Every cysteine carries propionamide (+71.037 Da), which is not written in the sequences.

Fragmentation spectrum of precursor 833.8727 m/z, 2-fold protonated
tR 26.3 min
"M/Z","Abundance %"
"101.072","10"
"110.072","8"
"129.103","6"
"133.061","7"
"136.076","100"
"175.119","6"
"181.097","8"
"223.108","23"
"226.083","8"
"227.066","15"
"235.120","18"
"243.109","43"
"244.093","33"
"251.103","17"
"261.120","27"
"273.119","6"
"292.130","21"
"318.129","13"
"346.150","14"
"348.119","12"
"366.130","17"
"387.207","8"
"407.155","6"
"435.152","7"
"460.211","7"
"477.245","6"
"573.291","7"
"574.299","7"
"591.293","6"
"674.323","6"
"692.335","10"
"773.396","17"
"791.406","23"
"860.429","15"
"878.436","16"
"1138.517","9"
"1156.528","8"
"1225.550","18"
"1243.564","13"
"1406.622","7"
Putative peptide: HPEINTVSYDSYQN
Est. probability: 0.99
Other contenders: none
Error: +2.3 ppm
Matched intensity: 85%
Cleavages seen: 10 of 13
Observed mass: 1665.731 Da
Specificity: one end was not made by the enzyme
Order not shown by the fragments: H1-P2, E3-I4, Y9-D10
Labelled peaks:
- y1, 133.061
- y2, 261.120
- b2, 235.120
- b4, 477.245
- b5, 591.293
- b6, 692.335
- b7, 791.406
- b8, 878.436
- b10, 1156.528
- b11, 1243.564
- b12, 1406.622
- y2-H2O, 243.109
- y2-NH3, 244.093
- y3-NH3, 407.155
- b3-H2O, 346.150
- b6-H2O, 674.323
- b7-H2O, 773.396
- b7-H2O 2+, 387.207
- b8-H2O, 860.429
- b10-H2O, 1138.517
- b11-H2O, 1225.550
- int. SY-CO, 223.108
- int. SY, 251.103
- int. YQ, 292.130
- int. SYD-H2O, 348.119
- int. SYD, 366.130
- Q immonium, 101.072
- H immonium, 110.072
- Y immonium, 136.076

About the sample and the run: Peptides were generated by digestion with trypsin. Measurements were performed with Q Exactive as the instrument.